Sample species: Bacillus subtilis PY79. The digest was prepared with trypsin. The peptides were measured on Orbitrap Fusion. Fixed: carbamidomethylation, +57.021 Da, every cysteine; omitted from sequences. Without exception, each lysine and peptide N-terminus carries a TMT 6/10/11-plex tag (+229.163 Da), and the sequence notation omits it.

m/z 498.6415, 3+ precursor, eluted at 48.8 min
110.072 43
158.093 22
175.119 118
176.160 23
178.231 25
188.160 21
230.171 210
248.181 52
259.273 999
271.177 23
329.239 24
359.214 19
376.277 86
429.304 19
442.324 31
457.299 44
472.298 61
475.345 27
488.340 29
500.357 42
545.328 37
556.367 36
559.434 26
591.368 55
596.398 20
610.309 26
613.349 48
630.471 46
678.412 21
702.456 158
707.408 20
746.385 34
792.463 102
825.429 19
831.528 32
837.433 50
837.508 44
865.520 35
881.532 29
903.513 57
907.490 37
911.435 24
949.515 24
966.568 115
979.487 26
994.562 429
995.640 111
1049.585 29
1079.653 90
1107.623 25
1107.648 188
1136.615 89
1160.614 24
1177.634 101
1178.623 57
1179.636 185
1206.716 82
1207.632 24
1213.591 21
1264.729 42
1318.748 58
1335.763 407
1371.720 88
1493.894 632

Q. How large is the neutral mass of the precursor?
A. Subtract 1.00728 from the m/z and multiply the result by 3: 1492.903 Da.

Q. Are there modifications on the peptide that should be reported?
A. Modifications to report: none.

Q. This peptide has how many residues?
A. Residue count: 8.

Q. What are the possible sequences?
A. KDYEIVLR, 99%

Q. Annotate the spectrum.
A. 158.093 is y_1-NH3 | 175.119 is y_1 | 230.171 is tag ion | 271.177 is y_2-NH3 | 500.357 is y_4 | 545.328 is b_5-H2O(2+) | 559.434 is a_1 | 702.456 is b_2 | 792.463 is y_6 | 865.520 is b_3 | 907.490 is y_7 | 966.568 is a_4 | 994.562 is b_4 | 1079.653 is a_5 | 1107.648 is b_5 | 1206.716 is b_6

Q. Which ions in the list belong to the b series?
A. b2, b3, b4, b5 and b6.

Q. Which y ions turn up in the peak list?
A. y1, y4, y6 and y7.

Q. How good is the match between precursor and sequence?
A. The calculated value is m/z 498.6412, and the resulting error is +0.5 ppm.